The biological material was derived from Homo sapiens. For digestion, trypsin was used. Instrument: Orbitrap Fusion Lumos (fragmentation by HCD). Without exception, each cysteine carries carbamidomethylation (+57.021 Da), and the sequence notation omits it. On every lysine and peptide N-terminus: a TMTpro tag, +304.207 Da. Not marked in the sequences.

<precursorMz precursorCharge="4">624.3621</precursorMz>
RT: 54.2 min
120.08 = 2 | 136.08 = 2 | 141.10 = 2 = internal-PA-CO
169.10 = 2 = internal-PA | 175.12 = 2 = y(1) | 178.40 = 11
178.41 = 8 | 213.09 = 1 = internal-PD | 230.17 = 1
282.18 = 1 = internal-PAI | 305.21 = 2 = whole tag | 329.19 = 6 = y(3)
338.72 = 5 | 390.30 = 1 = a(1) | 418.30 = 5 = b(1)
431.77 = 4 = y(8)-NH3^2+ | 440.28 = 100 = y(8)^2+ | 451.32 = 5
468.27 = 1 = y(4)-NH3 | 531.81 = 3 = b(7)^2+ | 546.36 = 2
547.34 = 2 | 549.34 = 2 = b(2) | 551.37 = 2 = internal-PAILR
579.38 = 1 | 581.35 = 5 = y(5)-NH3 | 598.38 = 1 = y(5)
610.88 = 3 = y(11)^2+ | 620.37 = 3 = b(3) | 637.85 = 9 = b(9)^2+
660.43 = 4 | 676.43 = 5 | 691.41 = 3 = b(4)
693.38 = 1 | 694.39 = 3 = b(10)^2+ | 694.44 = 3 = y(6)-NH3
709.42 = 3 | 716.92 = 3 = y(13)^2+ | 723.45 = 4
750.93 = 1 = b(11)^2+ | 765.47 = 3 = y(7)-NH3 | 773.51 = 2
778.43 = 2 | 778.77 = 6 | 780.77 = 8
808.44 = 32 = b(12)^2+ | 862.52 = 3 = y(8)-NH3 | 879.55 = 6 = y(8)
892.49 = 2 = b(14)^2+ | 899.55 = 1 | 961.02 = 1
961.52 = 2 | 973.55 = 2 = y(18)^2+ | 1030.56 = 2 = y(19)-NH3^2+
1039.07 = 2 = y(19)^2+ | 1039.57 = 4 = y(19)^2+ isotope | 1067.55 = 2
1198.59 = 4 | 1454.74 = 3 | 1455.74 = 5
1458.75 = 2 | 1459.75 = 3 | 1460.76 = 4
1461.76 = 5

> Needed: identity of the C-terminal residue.
It is arginine (R).

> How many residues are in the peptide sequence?
The peptide is 20 residues long.

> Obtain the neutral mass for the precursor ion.
The m/z less the proton mass (1.00728), all multiplied by 4, is 2493.419 Da.

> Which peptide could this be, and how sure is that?
1. IMAATNRPDIIDPAILRPGR [99%]

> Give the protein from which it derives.
Nuclear valosin-containing protein-like (NVL, O15381), residues 720 to 739.

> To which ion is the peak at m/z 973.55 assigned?
m/z 973.55 corresponds to y(18)^2+, i.e. the last 18 residues (AATNRPDIIDPAILRPGR), charge 2+.

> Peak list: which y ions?
y1, y3, y5, y8, y11, y13, y18 and y19.